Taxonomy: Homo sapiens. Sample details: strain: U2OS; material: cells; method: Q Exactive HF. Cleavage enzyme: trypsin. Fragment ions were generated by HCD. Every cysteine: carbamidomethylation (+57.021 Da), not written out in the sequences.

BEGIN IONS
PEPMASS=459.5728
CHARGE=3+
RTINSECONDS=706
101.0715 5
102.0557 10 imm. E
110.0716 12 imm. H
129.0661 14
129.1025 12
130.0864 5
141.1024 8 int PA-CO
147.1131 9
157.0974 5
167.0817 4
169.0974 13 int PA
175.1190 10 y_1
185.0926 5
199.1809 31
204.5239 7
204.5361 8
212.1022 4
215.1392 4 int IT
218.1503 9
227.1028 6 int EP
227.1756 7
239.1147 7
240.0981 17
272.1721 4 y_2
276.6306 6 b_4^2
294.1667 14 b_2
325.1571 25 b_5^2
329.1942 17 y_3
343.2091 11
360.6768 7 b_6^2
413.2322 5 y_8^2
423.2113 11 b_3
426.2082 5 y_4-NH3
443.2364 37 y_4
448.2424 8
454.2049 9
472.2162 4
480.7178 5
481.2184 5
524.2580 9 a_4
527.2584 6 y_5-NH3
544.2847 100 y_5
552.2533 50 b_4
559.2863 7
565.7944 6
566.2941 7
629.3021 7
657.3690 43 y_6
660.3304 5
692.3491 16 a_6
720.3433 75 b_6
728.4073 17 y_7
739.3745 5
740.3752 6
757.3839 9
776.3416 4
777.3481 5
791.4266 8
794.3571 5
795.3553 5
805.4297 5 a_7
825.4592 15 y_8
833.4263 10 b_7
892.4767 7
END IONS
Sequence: RHEEPAITNGPR
Confidence in the match: 0.99
Formula: C57H93N21O19 | Intensity explained: 66% | Bonds covered: 10 of 11 | Protein match: Zinc finger and BTB domain-containing protein 38 (ZBTB38, Q8NAP3) | Order not shown by the fragments: R1-H2
Apparently also in the isolation window: RPDHSGGSPSPPTSEPAR (4+, m/z 458.72): y_3 343.2091, y_5 559.2863, y_6 660.3304, y_7 757.3839, b_8 794.3571